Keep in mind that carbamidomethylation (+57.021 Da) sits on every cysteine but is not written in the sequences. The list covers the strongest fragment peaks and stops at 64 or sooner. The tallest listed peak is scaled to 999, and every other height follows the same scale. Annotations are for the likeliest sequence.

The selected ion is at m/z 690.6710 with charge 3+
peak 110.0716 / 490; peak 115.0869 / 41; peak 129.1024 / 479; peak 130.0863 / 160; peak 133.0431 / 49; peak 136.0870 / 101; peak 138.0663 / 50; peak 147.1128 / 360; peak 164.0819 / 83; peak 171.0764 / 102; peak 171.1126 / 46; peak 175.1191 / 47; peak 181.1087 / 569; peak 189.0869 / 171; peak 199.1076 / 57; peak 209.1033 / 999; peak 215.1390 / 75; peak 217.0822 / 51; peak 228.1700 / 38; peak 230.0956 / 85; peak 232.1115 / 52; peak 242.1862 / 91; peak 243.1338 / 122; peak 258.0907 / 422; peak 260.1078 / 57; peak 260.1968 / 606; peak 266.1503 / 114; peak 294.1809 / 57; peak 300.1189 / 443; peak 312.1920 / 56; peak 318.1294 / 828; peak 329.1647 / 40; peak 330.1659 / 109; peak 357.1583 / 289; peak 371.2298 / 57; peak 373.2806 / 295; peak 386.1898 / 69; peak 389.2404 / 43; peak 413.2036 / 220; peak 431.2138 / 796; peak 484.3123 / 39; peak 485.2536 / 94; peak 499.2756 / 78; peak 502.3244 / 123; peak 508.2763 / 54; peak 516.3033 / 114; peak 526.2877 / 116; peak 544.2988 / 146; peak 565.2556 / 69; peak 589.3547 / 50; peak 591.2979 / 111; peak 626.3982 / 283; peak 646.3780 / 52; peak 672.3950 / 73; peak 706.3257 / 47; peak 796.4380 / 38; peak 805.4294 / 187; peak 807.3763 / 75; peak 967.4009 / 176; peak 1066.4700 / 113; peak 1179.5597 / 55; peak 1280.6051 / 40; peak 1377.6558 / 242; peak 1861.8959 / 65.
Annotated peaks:
147.1128: y(1) +K
260.1968: y(2) +L
389.2404: y(3) +E
591.2979: y(5) +SD
706.3257: y(6) +D
807.3763: y(7) +T
967.4009: y(8) +C
1066.4700: y(9) +V
1179.5597: y(10) +L
1280.6051: y(11) +T
1377.6558: y(12) +P
1861.8959: y(16)
209.1033: b(2) +HA
565.2556: b(5) +PCV
129.1024: y(1)-H2O
130.0863: y(1)-NH3
242.1862: y(2)-H2O
371.2298: y(3)-H2O
181.1087: a(2)
294.1809: int. PTL-H2O
312.1920: int. PTL
357.1583: int. PCV
485.2536: int. PCVK
110.0716: Imm-H
133.0431: Imm-C(cam)
Best match: HAPCVKPTLVCTDSDELK (99%)
Calculated mass: 2068.9922 Da
Intensity explained: 48%
Backbone bonds with an ion: 13 of 17
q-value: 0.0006

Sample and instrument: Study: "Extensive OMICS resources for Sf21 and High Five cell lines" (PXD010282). The study's record names Spodoptera frugiperda and Trichoplusia ni. Sample conditions: strain: Sf21; material: cells; extract: tryptic peptides, high pH reversed-phase prefractionated; method: MaxQuant Andromeda peak list, HCD FTMS. Protein cleavage by trypsin. Peaks come from MaxQuant's processed lists, in which most multiply charged fragments are given as 1+.